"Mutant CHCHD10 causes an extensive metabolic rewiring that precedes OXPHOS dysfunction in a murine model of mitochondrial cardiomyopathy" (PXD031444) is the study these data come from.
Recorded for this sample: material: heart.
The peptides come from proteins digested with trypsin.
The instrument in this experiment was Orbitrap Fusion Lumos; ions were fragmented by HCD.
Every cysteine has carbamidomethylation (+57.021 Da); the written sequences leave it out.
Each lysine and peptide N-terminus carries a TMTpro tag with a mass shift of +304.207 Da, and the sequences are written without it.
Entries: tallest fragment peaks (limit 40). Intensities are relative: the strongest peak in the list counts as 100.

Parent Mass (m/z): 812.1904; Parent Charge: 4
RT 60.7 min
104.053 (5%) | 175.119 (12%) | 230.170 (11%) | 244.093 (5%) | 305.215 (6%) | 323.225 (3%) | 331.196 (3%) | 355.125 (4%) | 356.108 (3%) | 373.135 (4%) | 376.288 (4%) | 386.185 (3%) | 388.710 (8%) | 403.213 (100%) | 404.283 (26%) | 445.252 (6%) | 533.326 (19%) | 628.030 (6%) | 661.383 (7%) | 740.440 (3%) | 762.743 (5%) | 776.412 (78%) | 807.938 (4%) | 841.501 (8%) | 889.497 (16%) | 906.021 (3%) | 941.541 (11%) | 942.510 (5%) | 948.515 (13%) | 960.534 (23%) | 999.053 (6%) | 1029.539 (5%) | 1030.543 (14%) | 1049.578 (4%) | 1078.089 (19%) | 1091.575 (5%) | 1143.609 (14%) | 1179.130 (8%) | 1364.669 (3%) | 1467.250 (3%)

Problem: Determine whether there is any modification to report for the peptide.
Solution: No, there is none to report.

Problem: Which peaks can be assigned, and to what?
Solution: [(175.119, "y1"), (403.213, "y3"), (841.501, "y9++"), (906.021, "y10++"), (941.541, "y11++"), (628.030, "y11+++"), (999.053, "y12++"), (1049.578, "y13++"), (1078.089, "y14++"), (1143.609, "y15++"), (762.743, "y15+++"), (1179.130, "y16++"), (404.283, "b1"), (533.326, "b2"), (661.383, "b3"), (776.412, "b4"), (889.497, "b5"), (960.534, "b6"), (1091.575, "b7"), (1364.669, "b10"), (948.515, "b18+++"), (386.185, "y3-NH3"), (376.288, "a1"), (807.938, "parent-NH3++++"), (244.093, "int(QD)"), (355.125, "int(EQD-H2O)"), (373.135, "int(EQD)"), (104.053, "imm. M"), (305.215, "tag ion")]

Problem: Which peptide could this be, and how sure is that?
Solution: VEQDLAMGTDAEGEKIKDPMR
Assignment confidence: confident
Alternative assignments: -